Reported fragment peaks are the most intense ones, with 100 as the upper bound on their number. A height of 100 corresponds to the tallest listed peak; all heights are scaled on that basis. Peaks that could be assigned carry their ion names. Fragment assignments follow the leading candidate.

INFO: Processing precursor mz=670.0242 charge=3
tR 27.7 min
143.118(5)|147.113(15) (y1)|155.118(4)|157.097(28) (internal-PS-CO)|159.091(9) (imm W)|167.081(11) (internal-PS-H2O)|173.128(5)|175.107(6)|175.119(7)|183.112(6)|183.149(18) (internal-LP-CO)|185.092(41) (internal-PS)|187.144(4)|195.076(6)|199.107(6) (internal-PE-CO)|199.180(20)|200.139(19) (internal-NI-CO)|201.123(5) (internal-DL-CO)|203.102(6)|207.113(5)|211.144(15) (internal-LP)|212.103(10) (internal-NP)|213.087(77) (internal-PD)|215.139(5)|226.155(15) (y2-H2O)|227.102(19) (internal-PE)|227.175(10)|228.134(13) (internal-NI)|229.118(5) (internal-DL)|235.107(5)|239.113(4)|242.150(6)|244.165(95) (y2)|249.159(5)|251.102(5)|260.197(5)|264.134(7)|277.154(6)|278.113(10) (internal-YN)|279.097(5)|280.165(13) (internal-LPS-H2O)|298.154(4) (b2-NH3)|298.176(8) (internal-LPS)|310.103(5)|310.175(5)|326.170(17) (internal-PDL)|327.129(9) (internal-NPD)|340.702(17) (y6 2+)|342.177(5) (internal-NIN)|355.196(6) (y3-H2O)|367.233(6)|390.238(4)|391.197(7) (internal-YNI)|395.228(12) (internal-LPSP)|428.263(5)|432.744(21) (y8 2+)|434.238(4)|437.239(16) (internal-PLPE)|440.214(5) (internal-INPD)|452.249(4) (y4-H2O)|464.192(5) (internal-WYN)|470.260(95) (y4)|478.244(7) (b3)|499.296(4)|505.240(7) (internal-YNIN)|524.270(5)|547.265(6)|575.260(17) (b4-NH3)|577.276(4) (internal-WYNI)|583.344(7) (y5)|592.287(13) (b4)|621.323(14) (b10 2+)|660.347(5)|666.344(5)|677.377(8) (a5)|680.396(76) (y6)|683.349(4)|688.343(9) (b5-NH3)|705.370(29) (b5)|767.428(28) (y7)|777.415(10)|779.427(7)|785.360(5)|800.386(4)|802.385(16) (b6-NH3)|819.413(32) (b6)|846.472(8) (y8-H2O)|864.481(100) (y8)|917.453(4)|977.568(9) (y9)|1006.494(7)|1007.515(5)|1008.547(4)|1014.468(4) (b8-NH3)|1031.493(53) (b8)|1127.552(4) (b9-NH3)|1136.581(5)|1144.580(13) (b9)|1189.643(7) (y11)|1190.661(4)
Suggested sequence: KWYNINPDLPSPLPEPK (0.99)
PTMs: none; Chemical formula: C95H142N22O26; Theoretical neutral mass: 2007.0466 Da; Bond coverage: 12 of 16; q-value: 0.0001; Source protein: Tryptophan synthase beta chain 2 (trpB2, O27520); Organism: Methanothermobacter thermautotrophicus; Neutral mass: 2007.051 Da

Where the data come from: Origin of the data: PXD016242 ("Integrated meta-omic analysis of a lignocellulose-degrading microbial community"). The sample: organism: SEM1b microbial consortium (Ruminiclostridium thermocellum, Coprothermobacter proteolyticus, Methanothermobacter thermautotrophicus and others); material: cells from culture; medium: spruce cellulose medium; time: 18 h. The protease here was trypsin. Precursors were fragmented using HCD; instrument: Q Exactive.